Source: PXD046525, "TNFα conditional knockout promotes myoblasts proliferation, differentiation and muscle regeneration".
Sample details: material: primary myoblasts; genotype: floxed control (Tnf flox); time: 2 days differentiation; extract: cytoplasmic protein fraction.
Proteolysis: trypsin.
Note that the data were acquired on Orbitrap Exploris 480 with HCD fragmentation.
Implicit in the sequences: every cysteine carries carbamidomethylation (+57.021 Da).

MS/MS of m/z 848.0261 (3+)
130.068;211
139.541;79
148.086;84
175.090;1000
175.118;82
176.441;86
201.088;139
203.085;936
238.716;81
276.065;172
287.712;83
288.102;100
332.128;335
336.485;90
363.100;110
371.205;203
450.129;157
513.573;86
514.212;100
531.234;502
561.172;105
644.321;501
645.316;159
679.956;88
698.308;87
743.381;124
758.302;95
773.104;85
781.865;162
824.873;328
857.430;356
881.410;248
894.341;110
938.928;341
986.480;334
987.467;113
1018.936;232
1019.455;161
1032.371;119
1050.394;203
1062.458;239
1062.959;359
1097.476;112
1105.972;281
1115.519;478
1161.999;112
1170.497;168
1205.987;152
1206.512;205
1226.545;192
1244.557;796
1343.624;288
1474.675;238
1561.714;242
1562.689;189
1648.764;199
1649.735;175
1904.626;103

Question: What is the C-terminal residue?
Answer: It is lysine (K).

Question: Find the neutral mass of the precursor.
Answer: Take the m/z, subtract 1.00728, multiply what remains by 3, and you get 2541.056 Da.

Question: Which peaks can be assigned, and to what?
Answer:
371.21 y3 +SHK
531.23 y4 +C
644.32 y5 +I
743.38 y6 +V
857.43 y7 +N
986.48 y8 +E
1115.52 y9 +E
1244.56 y10 +E
1343.62 y11 +V
1474.68 y12 +M
1561.71 y13 +S
824.87 y14^2 +S
881.41 y15^2 +L
938.93 y16^2 +D
1018.94 y17^2 +C
1062.46 y18^2 +S
1105.97 y19^2 +S
1170.50 y20^2 +E
203.09 b2 +MA
332.13 b3 +E
894.34 b8
514.21 y4-NH3
1226.55 y10-H2O
1097.48 y19-NH3^2
1162.00 y20-NH3^2
1050.39 b10-H2O
175.09 a2
201.09 internal AE
276.07 internal CD
363.10 internal SCD
450.13 internal SSCD
1062.96 y18^2 M+1

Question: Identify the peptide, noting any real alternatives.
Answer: MAESSCDLSSMVEEENVICSHK
Certainty: 99%
Other contenders: none in contention

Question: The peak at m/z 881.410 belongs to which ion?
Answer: m/z 881.410 is labelled y15^2, which refers to the last 15 residues (LSSMVEEENVICSHK), charge 2+.

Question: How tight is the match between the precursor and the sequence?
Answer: A theoretical m/z of 848.0237 puts the error at +2.9 ppm.

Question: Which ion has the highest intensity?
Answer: The identity of the m/z 175.090 peak is a2: the first 2 residues (MA), charge 1+, minus CO.